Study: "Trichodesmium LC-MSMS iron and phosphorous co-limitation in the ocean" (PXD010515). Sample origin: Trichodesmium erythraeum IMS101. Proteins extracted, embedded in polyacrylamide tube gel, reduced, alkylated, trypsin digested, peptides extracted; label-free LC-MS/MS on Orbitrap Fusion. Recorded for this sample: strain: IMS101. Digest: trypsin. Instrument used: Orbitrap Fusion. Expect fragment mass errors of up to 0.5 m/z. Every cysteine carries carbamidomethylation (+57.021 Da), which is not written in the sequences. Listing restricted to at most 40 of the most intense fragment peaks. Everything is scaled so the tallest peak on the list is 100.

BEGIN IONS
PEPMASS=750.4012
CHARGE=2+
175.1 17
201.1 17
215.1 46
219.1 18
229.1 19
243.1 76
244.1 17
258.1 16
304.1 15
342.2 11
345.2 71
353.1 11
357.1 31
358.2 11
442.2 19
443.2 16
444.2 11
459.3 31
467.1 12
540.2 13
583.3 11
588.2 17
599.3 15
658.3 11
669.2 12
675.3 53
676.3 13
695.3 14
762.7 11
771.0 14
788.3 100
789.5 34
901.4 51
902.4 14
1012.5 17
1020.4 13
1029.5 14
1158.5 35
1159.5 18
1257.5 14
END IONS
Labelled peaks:
  345.2 y3
  459.3 y4
  588.2 y5
  675.3 y6
  788.3 y7
  901.4 y8
  1029.5 y9
  1158.5 y10
  1257.5 y11
  243.1 b2
  342.2 b3
  599.3 b5
  658.3 y6-NH3
  1012.5 y9-NH3
  695.3 b6-NH3
  215.1 a2
  442.2 y4-NH3 or y8-H2O++
  676.3 y6 iso1
  789.5 y7 iso1
  902.4 y8 iso1
  1159.5 y10 iso1
Match: LEVEQILSENPTK (confident)
Mass error: -0.0 ppm | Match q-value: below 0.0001 | Taxon: Trichodesmium erythraeum